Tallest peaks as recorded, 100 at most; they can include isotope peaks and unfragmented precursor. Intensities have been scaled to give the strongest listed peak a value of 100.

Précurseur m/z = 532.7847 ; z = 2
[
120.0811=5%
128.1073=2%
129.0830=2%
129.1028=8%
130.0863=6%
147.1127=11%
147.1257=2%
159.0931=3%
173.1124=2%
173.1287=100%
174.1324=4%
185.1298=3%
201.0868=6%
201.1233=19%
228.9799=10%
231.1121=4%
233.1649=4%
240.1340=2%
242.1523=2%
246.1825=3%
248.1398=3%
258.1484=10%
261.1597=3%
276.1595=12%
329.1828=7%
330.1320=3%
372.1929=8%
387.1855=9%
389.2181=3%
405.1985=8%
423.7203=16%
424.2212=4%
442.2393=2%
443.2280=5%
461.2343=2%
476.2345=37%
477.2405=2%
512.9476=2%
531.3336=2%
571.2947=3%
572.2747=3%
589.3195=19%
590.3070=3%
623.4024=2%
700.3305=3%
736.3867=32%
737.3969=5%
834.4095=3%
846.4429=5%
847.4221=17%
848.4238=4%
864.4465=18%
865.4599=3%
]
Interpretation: SLQFIAEEK
Chance of being right: 0.99
Other possibilities: n/a
Precursor mass error: -0.1 ppm; Matched intensity: 81%; Measured neutral mass: 1063.555 Da; Order not shown by the fragments: S1-L2
Ion assignments:
  173.1287 a2
  476.2345 y4
  736.3867 y6
  589.3195 y5
  201.1233 b2
  864.4465 y7
  847.4221 y7-NH3
  423.7203 y7-H2O++
  147.1127 y1
  258.1484 y2-H2O
  387.1855 y3-H2O
  129.1028 y1-H2O
  405.1985 y3
  329.1828 b3
  130.0863 y1-NH3
  201.0868 internal-AE
  846.4429 y7-H2O
  737.3969 y6 13C
  120.0811 F immonium
  424.2212 y7-H2O++ 13C
  848.4238 y7-NH3 13C
  233.1649 internal-FI-CO
  174.1324 a2 13C
  330.1320 internal-AEE
  185.1298 internal-IA
  261.1597 internal-FI
  389.2181 internal-LQF
  477.2405 y4 13C
  242.1523 internal-LQ

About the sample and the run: Sample details: organism: Metallosphaera javensis; material: whole cells; treatment: none (host monoculture). Protein cleavage by trypsin. Which instrument and fragmentation? Orbitrap Exploris 480 and HCD.